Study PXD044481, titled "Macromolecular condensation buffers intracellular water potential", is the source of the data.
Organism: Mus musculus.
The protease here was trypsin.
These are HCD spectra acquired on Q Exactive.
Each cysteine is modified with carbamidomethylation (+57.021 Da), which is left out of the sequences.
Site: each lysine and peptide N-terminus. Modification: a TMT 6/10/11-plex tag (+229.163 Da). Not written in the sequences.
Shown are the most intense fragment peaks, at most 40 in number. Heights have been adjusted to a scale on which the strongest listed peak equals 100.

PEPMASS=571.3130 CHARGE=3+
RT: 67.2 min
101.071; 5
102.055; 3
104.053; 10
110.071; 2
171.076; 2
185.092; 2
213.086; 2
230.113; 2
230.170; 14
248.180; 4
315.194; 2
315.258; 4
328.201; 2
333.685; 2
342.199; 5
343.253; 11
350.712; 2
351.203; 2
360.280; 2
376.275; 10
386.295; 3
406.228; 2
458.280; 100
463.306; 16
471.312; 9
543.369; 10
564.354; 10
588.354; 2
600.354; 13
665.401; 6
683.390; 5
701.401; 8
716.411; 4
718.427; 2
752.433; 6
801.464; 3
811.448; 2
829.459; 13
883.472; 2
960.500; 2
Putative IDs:
1. LQETQMSTTSK, 0.99
Precursor mass error: -3.3 ppm
Intensity explained: 50%
Bonds covered: 10 of 10
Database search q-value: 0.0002
Observed mass: 1710.917 Da
Stretches of unproven order: none
Annotated peaks:
* 376.275 = y(1)
* 463.306 = y(2)
* 564.354 = y(3)
* 665.401 = y(4)
* 752.433 = y(5)
* 883.472 = y(6)
* 343.253 = b(1)
* 471.312 = b(2)
* 600.354 = b(3)
* 701.401 = b(4)
* 829.459 = b(5)
* 960.500 = b(6)
* 683.390 = b(4)-H2O
* 811.448 = b(5)-H2O
* 315.258 = a(1)
* 801.464 = a(5)
* 230.113 = int TQ
* 101.071 = imm Q
* 102.055 = imm E
* 104.053 = imm M
* 230.170 = intact tag